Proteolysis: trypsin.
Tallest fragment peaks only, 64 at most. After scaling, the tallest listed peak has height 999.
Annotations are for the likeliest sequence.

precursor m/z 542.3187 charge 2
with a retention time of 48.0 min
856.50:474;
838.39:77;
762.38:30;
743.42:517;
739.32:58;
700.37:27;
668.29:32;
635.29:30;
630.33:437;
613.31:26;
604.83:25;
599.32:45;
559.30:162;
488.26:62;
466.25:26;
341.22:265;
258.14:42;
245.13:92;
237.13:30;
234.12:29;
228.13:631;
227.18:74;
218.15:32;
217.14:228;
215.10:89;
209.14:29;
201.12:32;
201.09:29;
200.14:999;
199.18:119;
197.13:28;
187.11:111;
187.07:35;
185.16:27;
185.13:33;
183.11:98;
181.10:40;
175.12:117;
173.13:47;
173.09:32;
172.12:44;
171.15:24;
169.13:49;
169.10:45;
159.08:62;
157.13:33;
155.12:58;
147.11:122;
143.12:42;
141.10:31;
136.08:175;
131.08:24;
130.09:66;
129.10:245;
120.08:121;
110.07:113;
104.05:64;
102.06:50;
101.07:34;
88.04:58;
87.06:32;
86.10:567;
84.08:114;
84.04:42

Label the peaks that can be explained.
  175.12 y1
  488.26 y4
  559.30 y5
  630.33 y6
  743.42 y7
  856.50 y8
  228.13 b2
  341.22 b3
  613.31 y6-NH3
  87.06 a1
  200.14 a2
  157.13 LA-CO internal
  185.13 LA internal
  199.18 II-CO internal
  227.18 II internal
  84.04 imm. Q-NH3
  86.10 imm. L/I
  101.07 imm. Q

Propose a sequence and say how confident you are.
NIILAANQAR [0.99]

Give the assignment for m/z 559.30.
m/z 559.30 is identified as y5, representing the last 5 residues (ANQAR), charge 1+.

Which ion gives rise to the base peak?
The peak at m/z 200.14 comes from a2, that is, the first 2 residues (NI), charge 1+, minus CO.

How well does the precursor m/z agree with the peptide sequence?
Theoretical m/z 542.3171; mass error +3.0 ppm.

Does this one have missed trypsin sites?
The peptide contains none.